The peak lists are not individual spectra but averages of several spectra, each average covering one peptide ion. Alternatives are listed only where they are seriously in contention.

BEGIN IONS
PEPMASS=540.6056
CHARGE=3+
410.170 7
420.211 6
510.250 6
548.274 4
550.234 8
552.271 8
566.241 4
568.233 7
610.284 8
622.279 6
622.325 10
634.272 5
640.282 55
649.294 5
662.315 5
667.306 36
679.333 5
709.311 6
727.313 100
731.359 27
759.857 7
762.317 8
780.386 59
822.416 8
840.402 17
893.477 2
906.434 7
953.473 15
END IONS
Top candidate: GTSGGHAVLISGYSEGK (0.90)
PTMs: none | Molecular formula: C69H110N20O25 | Calculated mass: 1618.7951 Da | Stretches of unproven order: G1-T2, S3-A7, G12-Y13, S14-K17
Peaks accounted for:
- y7, 727.313
- b9, 780.386
- y6, 640.282
- b8, 667.306
- y15²⁺, 731.359
- y8, 840.402
- y9, 953.473
- y12-NH3²⁺, 622.325
- b7-H2O, 550.234
- b7, 568.233
- y6-H2O, 622.279
- y7-H2O, 709.311
- y4, 420.211
- b12-H2O²⁺, 510.250
- b8-H2O, 649.294
- y14-NH3²⁺, 679.333
- y5-NH3, 566.241
- b10, 893.477

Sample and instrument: Organism(s): Zea mays. The method of fragmentation was CID.